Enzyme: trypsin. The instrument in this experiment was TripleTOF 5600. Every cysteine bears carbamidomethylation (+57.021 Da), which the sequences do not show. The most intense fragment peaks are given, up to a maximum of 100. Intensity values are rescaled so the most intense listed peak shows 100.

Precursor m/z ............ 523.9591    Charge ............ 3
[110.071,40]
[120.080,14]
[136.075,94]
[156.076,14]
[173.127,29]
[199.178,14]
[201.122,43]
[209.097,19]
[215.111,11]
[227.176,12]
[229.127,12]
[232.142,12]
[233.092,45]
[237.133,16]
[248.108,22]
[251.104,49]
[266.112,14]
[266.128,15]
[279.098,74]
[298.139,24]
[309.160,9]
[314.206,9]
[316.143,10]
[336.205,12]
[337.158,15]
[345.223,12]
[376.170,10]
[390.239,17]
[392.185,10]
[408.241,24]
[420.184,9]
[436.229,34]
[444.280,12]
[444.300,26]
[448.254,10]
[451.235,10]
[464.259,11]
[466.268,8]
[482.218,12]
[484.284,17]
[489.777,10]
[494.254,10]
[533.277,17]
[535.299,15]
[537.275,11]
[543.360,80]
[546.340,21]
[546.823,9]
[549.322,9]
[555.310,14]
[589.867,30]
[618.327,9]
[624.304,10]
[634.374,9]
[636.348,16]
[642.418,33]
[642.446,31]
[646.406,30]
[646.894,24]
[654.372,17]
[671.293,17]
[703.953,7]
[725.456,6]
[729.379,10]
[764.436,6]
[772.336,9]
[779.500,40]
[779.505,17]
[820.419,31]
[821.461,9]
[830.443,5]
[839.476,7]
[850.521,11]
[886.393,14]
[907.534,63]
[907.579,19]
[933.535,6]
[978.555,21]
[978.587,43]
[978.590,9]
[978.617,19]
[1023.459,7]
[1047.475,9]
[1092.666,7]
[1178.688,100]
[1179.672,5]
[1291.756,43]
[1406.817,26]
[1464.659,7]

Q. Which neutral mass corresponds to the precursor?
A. 1568.855 Da, calculated as (m/z − 1.00728) × 3.

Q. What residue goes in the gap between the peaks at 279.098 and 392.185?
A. The spacing comes out at 113.087. That corresponds to leucine or isoleucine (L/I), residue mass 113.084.

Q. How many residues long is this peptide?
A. It contains 15 residues.

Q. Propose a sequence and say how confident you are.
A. YDISIAGAHVVVIGR
Confidence in the match: probable

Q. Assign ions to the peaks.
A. 110.07 is immonium H, 136.08 is immonium Y, 173.13 is IS-CO internal, 201.12 is IS internal, 215.11 is y2-NH3, 232.14 is y2, 237.13 is HV internal, 251.10 is a2, 266.13 is GAH internal, 279.10 is b2, 314.21 is ISI internal, 336.21 is HVV internal, 337.16 is AGAH internal, 345.22 is y3, 390.24 is y7++, 392.19 is b3, 444.30 is y4, 489.78 is y10++, 543.36 is y5, 546.34 is y11++, 589.87 is y12++, 642.42 is y6, 646.41 is y13++, 779.50 is y7, 850.52 is y8, 907.53 is y9, 978.59 is y10, 1178.69 is y12, 1179.67 is y12 iso1, 1291.76 is y13, 1406.82 is y14